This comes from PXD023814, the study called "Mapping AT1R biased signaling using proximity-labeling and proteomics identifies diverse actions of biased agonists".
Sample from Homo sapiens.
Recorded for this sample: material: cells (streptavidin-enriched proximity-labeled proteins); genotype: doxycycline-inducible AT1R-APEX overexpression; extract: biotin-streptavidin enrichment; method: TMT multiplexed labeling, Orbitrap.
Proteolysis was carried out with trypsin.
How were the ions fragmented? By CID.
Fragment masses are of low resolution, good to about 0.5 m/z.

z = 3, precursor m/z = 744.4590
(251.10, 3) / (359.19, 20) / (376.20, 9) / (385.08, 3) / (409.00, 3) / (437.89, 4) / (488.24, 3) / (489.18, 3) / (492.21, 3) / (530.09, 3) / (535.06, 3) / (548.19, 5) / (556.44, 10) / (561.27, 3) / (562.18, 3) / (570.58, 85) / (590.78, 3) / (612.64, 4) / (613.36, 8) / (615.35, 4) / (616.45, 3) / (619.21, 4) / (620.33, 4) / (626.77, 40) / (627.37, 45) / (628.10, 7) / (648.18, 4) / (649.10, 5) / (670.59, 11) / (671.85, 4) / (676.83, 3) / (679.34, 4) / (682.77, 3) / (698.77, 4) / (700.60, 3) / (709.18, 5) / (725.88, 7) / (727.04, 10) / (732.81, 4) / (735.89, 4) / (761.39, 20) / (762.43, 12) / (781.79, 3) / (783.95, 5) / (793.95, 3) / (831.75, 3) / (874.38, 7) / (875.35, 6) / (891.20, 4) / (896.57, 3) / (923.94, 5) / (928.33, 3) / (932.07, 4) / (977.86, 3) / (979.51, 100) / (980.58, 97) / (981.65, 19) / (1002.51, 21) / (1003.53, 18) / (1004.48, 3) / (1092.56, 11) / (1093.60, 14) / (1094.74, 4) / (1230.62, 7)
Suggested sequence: (+229.16)-AYALLLQHLPVLVWLPR [very strong]
PTMs: a TMT 6/10/11-plex tag on the N-terminus
Chemical formula: C107[13C]4H176N25[15N]O22
Theoretical neutral mass: 2230.3557 Da
Precursor mass error: -0.2 ppm
Share of listed intensity explained: 46%
Cleavages seen: 6 of 16
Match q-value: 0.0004
Protein's organism: Homo sapiens
Measured neutral mass: 2230.355 Da
Assigned peaks: 385.08 -> y3; 570.58 -> b8^2; 615.35 -> y10^2; 620.33 -> a4; 627.37 -> b9^2; 679.34 -> y11^2; 727.04 -> y12-H2O^2; 735.89 -> y12^2; 761.39 -> b5; 762.43 -> b5+i; 874.38 -> b6; 923.94 -> b14^2; 979.51 -> y8; 1002.51 -> b7; 1092.56 -> y9